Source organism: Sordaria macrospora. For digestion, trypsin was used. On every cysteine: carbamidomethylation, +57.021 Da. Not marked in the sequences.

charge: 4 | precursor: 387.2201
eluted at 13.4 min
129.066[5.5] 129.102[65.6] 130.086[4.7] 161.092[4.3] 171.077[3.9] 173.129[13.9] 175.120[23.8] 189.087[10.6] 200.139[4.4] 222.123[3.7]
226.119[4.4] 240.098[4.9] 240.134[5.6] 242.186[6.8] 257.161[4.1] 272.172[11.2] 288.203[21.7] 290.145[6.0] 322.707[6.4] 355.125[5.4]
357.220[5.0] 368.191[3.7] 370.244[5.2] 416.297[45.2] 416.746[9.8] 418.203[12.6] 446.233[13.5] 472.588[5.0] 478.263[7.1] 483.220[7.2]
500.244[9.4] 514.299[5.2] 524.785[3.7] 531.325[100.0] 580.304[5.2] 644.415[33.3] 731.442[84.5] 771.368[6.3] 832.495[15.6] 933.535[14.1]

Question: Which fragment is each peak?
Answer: 161.092 [int TS-CO], 171.077 [int TS-H2O], 175.120 [y1], 189.087 [int TS], 200.139 [y3-NH3++], 242.186 [b2], 257.161 [y4-H2O++], 288.203 [y2], 322.707 [y5++], 357.220 [y6-H2O++], 370.244 [b3], 416.297 [y3], 416.746 [y7++], 478.263 [y12+++], 500.244 [int KQQD], 514.299 [y4-NH3], 524.785 [y9++], 531.325 [y4], 580.304 [y10-NH3++], 731.442 [y6], 832.495 [y7], 933.535 [y8]

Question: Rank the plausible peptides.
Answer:
1) LKQQDTTSIDKLR - 99%

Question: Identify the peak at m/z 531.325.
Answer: The ion y4 accounts for m/z 531.325: the last 4 residues (DKLR), charge 1+.

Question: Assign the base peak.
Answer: The peak at m/z 531.325 belongs to y4, i.e. the last 4 residues (DKLR), charge 1+.